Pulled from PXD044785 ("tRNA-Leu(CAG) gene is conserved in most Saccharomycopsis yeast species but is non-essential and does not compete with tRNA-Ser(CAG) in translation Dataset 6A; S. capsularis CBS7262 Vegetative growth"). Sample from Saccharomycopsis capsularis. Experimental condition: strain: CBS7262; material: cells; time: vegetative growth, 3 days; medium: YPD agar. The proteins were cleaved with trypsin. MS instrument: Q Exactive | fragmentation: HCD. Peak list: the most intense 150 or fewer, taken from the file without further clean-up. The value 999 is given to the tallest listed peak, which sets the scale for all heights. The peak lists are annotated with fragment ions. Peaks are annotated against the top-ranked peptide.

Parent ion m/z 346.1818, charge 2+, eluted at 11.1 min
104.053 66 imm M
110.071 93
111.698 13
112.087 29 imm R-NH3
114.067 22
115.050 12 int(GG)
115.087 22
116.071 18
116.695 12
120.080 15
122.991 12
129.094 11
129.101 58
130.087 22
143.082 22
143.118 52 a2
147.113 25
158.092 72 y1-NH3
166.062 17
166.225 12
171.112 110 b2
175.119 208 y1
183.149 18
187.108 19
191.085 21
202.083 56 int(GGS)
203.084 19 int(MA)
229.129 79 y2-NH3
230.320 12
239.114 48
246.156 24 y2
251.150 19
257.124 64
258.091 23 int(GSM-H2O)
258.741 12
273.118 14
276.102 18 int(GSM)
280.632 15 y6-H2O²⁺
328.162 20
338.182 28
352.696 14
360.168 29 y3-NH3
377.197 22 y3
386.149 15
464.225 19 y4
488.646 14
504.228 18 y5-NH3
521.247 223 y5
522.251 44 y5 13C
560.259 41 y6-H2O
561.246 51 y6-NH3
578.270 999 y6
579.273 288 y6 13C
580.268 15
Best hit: IGGSMAR - 0.99
Elemental formula: C27H50N10O9S
Theoretical neutral mass: 690.3483 Da
Intensity explained: 78%
Bonds covered: 6 of 6
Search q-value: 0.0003
From protein: 40S ribosomal protein S25 (DASC09_033450, A0AAV5QNX9)
Precursor neutral mass: 690.349 Da
Order not fixed by the main ion series: none